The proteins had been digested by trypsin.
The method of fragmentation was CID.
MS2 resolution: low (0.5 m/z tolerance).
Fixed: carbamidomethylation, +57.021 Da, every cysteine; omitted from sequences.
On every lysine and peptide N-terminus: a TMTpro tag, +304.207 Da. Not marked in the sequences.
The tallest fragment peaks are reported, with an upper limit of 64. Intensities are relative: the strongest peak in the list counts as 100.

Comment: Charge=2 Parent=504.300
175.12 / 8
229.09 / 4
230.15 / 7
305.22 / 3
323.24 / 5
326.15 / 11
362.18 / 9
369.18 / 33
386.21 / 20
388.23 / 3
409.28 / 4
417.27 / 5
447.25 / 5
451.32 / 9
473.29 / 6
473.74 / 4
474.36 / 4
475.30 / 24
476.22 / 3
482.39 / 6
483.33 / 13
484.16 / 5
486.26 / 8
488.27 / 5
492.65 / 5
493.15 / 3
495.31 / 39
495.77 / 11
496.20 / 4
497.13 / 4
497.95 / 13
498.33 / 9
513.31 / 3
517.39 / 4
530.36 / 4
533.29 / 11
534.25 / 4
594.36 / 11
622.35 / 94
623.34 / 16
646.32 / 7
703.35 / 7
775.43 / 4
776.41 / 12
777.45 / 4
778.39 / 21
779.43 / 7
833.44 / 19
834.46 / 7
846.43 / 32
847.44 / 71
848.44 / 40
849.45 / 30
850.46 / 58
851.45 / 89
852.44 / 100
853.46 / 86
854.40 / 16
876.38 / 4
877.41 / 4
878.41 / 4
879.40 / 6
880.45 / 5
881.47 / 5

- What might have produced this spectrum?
  #1 GLFPGGR	almost certain, 98%

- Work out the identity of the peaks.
  y(1): 175.12
y(4): 386.21
y(5): 533.29
y(6): 646.32
b(1): 362.18
b(2): 475.30
b(3): 622.35
b(5): 776.41
b(6): 833.44
y(4)-17: 369.18
a(2): 447.25
a(3): 594.36
p-18(2+): 495.31
b(2) isotope: 476.22
y(5) isotope: 534.25
b(3) isotope: 623.34
b(5) isotope: 777.45
b(6) isotope: 834.46

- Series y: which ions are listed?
  y1, y4, y5 and y6.

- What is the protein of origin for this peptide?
  Integrin alpha-L (ITGAL, P20701), residues 686 to 692.

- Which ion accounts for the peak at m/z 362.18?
  The signal at m/z 362.18 corresponds to b(1), namely the first residue (G), charge 1+.

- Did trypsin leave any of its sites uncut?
  Missed cleavages: none.